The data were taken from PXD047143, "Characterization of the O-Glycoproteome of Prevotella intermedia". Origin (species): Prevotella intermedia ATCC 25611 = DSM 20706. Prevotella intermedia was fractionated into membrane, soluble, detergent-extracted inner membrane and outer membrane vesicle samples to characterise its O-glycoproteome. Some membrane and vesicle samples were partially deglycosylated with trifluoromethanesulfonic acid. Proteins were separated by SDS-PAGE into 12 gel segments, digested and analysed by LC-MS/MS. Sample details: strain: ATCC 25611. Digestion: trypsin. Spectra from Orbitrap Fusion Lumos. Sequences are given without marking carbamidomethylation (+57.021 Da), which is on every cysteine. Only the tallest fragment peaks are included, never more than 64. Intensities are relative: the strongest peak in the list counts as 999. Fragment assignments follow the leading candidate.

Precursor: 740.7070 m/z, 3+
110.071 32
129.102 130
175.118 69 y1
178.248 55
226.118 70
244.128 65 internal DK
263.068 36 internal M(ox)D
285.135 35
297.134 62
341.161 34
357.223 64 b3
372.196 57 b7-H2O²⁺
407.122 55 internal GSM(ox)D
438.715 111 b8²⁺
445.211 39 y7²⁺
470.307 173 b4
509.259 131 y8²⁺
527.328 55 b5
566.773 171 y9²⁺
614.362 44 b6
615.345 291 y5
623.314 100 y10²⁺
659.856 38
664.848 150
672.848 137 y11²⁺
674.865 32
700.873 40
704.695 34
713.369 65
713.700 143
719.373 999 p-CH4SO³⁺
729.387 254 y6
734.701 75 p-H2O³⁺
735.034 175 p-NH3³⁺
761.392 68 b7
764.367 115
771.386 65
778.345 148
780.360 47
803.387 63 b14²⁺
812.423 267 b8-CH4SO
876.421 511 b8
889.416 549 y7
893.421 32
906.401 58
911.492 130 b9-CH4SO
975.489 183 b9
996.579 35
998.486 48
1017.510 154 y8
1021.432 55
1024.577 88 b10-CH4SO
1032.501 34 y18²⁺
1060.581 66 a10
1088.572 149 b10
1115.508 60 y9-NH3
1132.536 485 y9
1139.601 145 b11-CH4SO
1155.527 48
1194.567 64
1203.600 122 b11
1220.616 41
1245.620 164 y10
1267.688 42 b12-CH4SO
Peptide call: RTVIGSM(ox)DVIDKCNPETLR
Est. probability: 0.99
Molecular formula: C91H158N28O32S2 | Calculated monoisotopic mass: 2219.1038 Da | Error: -2.1 ppm | Explained intensity: 79% | Bond coverage: 14 of 18 | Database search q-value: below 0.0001 | Observed mass: 2219.099 Da | Order taken from the database: T2-V3, P15-L18